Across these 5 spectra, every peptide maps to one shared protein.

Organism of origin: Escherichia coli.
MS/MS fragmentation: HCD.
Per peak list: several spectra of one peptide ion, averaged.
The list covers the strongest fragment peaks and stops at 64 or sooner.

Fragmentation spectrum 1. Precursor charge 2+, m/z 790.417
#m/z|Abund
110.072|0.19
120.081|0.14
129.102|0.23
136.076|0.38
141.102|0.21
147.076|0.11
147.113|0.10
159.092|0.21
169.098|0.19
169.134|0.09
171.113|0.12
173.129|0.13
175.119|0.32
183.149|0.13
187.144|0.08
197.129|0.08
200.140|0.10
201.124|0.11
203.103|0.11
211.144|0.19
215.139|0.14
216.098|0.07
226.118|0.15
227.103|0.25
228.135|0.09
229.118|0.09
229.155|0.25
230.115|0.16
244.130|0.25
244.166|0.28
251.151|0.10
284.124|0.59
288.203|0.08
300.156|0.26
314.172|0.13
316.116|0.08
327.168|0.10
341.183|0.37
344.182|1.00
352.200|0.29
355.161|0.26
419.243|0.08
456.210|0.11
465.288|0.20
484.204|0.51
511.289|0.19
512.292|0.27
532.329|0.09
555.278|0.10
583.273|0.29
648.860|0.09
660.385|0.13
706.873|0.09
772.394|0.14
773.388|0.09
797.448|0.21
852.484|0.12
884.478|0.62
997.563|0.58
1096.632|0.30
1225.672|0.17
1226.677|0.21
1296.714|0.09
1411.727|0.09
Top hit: PADAEVISHQLMLR
Estimated confidence: 99%
Could also be: none
Ion assignments: imm(H) = 110.072, a(2) = 141.102, b(2) = 169.098, y(1) = 175.119, b(3) = 284.124, y(2) = 288.203, internal AEV = 300.156, internal DAE = 316.116, a(4) = 327.168, b(4) = 355.161, y(3) = 419.243, a(5) = 456.210, b(5) = 484.204, y(4) = 532.329, a(6) = 555.278, b(6) = 583.273, y(11)++ = 648.860, y(5) = 660.385, y(6) = 797.448, y(7) = 884.478, y(8) = 997.563, y(9) = 1096.632, y(10) = 1225.672, y(10) M+1 = 1226.677, y(11) = 1296.714, y(12) = 1411.727

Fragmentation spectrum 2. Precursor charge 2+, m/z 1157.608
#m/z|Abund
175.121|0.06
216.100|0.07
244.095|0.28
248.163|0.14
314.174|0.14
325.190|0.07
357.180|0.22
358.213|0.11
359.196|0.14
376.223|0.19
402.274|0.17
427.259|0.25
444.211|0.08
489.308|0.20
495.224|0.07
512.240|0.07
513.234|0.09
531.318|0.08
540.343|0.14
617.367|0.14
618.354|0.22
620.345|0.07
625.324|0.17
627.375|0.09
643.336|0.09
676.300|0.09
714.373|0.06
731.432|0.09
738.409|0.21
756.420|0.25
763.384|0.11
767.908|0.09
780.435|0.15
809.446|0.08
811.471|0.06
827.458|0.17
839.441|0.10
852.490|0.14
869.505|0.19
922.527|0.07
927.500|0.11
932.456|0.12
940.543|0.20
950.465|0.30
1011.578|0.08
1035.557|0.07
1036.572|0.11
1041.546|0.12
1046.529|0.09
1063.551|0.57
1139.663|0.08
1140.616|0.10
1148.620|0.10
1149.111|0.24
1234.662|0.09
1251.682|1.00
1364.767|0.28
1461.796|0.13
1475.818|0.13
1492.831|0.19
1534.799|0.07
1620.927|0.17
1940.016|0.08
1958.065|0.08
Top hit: NELSSYKQLPLNFYQIQTK
Estimated confidence: 99%
Could also be: none
Ion assignments: a(2) = 216.100, b(2) = 244.095, y(2) = 248.163, internal PLN = 325.190, b(3) = 357.180, y(3)-H2O = 358.213, y(3)-NH3 = 359.196, y(3) = 376.223, b(4) = 444.211, y(4) = 489.308, b(5)-H2O = 513.234, y(5) = 617.367, b(6)-H2O = 676.300, y(12)-NH3++ = 738.409, internal PLNFYQ = 763.384, b(13)++ = 767.908, y(6) = 780.435, y(7) = 927.500, b(8)-H2O = 932.456, b(8) = 950.465, a(9) = 1035.557, y(8) = 1041.546, b(9)-NH3 = 1046.529, b(9) = 1063.551, prec-H2O++ = 1148.620, prec-NH3++ = 1149.111, y(10)-NH3 = 1234.662, y(10) = 1251.682, y(11) = 1364.767, y(12) = 1492.831, b(13) = 1534.799, y(13) = 1620.927, y(16) = 1958.065

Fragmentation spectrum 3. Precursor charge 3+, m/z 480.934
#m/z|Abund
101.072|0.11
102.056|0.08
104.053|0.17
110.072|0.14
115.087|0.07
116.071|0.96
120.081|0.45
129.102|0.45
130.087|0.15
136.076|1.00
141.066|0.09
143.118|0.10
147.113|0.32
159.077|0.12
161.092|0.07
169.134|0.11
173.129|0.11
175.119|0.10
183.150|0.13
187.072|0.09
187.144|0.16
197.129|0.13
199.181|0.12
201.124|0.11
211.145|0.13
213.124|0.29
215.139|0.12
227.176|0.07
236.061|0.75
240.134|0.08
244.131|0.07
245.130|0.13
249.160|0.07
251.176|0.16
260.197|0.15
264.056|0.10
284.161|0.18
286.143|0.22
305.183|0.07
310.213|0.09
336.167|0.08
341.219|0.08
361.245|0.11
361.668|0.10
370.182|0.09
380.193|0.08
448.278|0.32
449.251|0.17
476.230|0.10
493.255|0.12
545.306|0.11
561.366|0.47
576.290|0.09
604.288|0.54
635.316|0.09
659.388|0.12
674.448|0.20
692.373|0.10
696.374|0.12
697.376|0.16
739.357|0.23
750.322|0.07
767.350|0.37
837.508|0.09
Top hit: MRTSQYLLSTLK
Estimated confidence: 99%
Could also be: none
Ion assignments: imm(Q) = 101.072, imm(M) = 104.053, y(1)-H2O = 129.102, y(1)-NH3 = 130.087, imm(Y) = 136.076, y(1) = 147.113, y(2) = 260.197, y(3) = 361.245, y(4) = 448.278, b(4) = 476.230, y(5) = 561.366, a(5) = 576.290, b(5) = 604.288, y(6) = 674.448, a(6) = 739.357, b(6)-NH3 = 750.322, b(6) = 767.350, y(7) = 837.508

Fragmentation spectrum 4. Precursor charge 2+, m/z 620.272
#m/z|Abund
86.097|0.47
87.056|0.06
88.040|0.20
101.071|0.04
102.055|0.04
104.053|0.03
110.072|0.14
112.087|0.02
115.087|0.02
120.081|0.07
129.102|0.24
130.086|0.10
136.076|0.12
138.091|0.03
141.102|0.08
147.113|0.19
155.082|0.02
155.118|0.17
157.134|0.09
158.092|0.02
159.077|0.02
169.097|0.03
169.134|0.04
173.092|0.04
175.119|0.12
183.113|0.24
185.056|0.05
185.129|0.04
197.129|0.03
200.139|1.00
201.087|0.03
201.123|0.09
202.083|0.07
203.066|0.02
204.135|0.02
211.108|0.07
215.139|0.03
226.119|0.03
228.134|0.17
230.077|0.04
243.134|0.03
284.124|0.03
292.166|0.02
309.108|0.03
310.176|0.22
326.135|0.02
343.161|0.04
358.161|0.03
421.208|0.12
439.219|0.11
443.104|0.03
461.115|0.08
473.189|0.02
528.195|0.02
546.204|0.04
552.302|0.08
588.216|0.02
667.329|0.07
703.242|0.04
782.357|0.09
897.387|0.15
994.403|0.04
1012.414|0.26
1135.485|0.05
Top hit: NLDN[Deamidated]DDIEYK
Estimated confidence: 99%
Could also be: none
Ion assignments: imm(L/I) = 86.097, a(1) = 87.056, imm(D) = 88.040, imm(E) = 102.055, y(1)-H2O = 129.102, y(1)-NH3 = 130.086, imm(Y) = 136.076, y(1) = 147.113, a(2) = 200.139, b(2)-NH3 = 211.108, internal IE-CO = 215.139, b(2) = 228.134, internal IE = 243.134, y(2)-H2O = 292.166, y(2) = 310.176, b(3)-NH3 = 326.135, b(3) = 343.161, internal DIE = 358.161, y(3)-H2O = 421.208, y(3) = 439.219, internal DN[Deamidated]DD = 461.115, internal DDIE = 473.189, y(4) = 552.302, y(5) = 667.329, y(6) = 782.357, y(7) = 897.387, y(8)-H2O = 994.403, y(8) = 1012.414

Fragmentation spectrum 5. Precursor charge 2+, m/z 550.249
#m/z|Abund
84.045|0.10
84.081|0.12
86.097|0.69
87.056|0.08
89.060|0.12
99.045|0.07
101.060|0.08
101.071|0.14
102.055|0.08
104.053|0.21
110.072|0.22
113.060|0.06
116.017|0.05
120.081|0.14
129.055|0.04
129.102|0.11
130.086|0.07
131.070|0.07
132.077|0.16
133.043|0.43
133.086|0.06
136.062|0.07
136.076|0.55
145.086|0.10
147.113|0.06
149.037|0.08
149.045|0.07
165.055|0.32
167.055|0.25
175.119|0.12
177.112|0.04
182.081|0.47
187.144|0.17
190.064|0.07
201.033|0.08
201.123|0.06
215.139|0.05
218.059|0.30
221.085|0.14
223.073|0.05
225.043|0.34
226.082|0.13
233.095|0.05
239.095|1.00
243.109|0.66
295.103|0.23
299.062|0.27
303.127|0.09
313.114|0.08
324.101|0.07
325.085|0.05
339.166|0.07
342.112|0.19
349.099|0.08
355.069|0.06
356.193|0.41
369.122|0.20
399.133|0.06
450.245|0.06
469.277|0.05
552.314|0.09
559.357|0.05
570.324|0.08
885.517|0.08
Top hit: NQILTMGC[Carbamidomethyl]Y
Estimated confidence: 99%
Could also be: none
Ion assignments: imm(Q-NH3) = 84.045, imm(L/I) = 86.097, a(1) = 87.056, imm(Q) = 101.071, imm(M) = 104.053, imm(C(cam)) = 133.043, imm(Y) = 136.076, y(1) = 182.081, b(2)-NH3 = 226.082, b(2) = 243.109, y(2)-H2O = 324.101, b(3)-NH3 = 339.166, y(2) = 342.112, internal MGC[Carbamidomethyl] = 349.099, b(3) = 356.193, y(3) = 399.133, b(4) = 469.277, b(5)-H2O = 552.314, b(5) = 570.324

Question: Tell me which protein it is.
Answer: Proline--tRNA ligase (proS, P16659).

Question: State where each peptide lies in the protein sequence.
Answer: MRTSQYLLSTLK (1-12), PADAEVISHQLMLR (15-28), NELSSYKQLPLNFYQIQTK (120-138), NQILTMGCY (436-444), NLDNDDIEYK (538-547).

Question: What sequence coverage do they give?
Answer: Residue count: 64 covered of 572 total (11%).